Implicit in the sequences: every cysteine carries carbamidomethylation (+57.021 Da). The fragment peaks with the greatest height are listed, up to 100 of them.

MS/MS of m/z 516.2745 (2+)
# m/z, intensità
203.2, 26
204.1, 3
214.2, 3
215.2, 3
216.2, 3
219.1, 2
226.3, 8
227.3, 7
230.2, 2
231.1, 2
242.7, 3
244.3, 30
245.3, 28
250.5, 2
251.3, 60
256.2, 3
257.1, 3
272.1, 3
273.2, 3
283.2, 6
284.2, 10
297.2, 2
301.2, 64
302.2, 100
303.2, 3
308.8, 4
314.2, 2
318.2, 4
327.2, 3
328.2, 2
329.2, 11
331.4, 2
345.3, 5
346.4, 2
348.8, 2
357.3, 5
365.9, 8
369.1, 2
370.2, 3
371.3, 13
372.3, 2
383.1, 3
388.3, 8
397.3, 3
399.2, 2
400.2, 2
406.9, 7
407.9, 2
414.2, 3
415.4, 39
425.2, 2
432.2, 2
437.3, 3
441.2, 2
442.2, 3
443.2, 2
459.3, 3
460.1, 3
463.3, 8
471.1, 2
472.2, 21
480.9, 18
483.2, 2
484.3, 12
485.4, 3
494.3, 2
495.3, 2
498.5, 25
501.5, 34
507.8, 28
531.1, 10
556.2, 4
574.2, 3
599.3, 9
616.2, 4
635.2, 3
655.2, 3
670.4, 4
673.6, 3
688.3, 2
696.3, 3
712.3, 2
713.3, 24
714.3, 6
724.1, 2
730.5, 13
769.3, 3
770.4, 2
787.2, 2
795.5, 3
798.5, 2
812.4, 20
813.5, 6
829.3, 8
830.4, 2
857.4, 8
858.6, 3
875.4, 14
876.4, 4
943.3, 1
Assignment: AMVNDIGRR [0.99]
Mods: none
Molecular formula: C41H74N16O13S
Calculated mass: 1030.5342 Da
Error: +0.2 ppm
Backbone bonds with an ion: 5 of 8
Organism: Bacillus subtilis
Neutral mass: 1030.534 Da
Order not shown by the fragments: N4-D5, I6-R8
Peak annotations: [(203.2, "b2"), (251.3, "y4++"), (284.2, "b3-H2O"), (302.2, "b3"), (365.9, "y6++"), (371.3, "y3-NH3"), (372.3, "y3-NH3 isotope"), (415.4, "y7++"), (480.9, "y8++"), (484.3, "y4-NH3"), (485.4, "y4-NH3 isotope"), (501.5, "y4"), (531.1, "b5"), (599.3, "y5-NH3"), (730.5, "y6"), (857.4, "b8"), (858.6, "b8 isotope")]

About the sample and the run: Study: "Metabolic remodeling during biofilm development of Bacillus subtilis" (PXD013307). The sample was prepared from Bacillus subtilis subsp. subtilis NCIB 3610 = ATCC 6051 = DSM 10. Sample details: strain: NCIB 3610; material: pellicle biofilm cells; time: 28 h. The protease here was trypsin. The technique used to fragment the peptides was HCD. MS2 resolution: low (0.5 m/z tolerance).